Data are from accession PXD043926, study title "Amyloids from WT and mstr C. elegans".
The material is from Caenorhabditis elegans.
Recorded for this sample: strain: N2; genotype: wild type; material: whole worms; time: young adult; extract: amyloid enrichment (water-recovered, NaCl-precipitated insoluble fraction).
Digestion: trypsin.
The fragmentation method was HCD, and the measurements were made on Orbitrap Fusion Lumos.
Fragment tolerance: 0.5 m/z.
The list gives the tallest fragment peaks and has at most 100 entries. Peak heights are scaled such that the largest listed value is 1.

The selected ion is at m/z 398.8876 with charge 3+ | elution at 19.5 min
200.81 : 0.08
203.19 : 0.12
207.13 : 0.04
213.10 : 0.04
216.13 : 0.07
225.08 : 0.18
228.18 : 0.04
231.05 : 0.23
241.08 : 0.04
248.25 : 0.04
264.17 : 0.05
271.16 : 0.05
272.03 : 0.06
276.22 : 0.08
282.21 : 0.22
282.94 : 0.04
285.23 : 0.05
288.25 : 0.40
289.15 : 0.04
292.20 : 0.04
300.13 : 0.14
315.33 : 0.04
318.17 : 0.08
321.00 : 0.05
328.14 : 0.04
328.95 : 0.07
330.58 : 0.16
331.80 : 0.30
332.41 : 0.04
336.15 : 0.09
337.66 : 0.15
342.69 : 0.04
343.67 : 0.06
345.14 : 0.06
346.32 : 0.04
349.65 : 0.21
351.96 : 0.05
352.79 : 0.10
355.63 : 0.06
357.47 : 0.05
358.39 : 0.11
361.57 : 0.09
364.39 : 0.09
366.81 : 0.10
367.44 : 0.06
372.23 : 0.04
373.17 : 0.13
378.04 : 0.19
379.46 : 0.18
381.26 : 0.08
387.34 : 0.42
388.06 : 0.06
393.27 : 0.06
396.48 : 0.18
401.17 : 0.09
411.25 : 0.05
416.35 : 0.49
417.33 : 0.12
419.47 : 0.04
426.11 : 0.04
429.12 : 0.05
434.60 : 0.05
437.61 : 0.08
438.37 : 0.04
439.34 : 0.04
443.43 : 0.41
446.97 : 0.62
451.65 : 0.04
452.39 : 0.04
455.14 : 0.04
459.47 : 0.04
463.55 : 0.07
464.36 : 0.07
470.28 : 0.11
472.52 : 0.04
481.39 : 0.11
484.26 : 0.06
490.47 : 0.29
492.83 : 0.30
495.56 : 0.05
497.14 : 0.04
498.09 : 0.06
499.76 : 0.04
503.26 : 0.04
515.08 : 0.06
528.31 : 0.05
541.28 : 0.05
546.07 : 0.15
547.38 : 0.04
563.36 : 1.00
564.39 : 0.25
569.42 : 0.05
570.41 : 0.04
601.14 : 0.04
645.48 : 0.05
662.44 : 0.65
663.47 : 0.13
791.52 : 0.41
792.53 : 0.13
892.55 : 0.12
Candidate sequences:
1. NTSTEVFKLR (prob. 0.99)
Mods: none; Calculated monoisotopic mass: 1193.6404 Da; Explained intensity: 45%; Cleavages seen: 7 of 9; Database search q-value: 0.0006; Protein: Myosin-1 (myo-1, P02567); Species: Caenorhabditis elegans; Measured neutral mass: 1193.641 Da; Order not shown by the fragments: N1-T2, L9-R10
Annotated peaks:
b(2): 216.13
y(4)²⁺: 282.21
y(2): 288.25
y(5)²⁺: 331.80
y(6)²⁺: 396.48
y(3): 416.35
y(3) iso1: 417.33
y(7)²⁺: 446.97
y(8)-H2O²⁺: 481.39
y(8)²⁺: 490.47
y(4): 563.36
y(4) iso1: 564.39
y(5): 662.44
y(5) iso1: 663.47
y(6): 791.52
y(6) iso1: 792.53
y(7): 892.55